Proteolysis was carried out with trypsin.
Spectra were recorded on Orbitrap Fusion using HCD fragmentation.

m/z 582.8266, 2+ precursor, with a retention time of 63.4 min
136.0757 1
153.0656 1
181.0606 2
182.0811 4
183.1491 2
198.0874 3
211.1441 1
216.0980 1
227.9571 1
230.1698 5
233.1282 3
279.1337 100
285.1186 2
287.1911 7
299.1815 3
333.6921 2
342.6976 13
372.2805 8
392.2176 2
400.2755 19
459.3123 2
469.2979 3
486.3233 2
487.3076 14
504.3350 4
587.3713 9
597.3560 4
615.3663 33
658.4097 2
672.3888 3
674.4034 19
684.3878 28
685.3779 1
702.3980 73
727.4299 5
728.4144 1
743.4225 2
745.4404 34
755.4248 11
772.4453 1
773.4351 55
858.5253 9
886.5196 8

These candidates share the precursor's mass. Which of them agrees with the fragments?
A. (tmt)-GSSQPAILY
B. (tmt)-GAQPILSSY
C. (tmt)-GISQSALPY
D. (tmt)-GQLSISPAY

The answer is C.

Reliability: firm
Marked peaks:
182.0811: y1
279.1337: y2
392.2176: y3
287.1911: b1
400.2755: b2
487.3076: b3
615.3663: b4
702.3980: b5
773.4351: b6
886.5196: b7
469.2979: b3-18
597.3560: b4-18
684.3878: b5-18
685.3779: b5-17
755.4248: b6-18
372.2805: a2
459.3123: a3
587.3713: a4
674.4034: a5
745.4404: a6
858.5253: a7
183.1491: internal-LP-28
198.0874: internal-SQ-18
211.1441: internal-LP
216.0980: internal-SQ
136.0757: immonium Y
230.1698: whole tag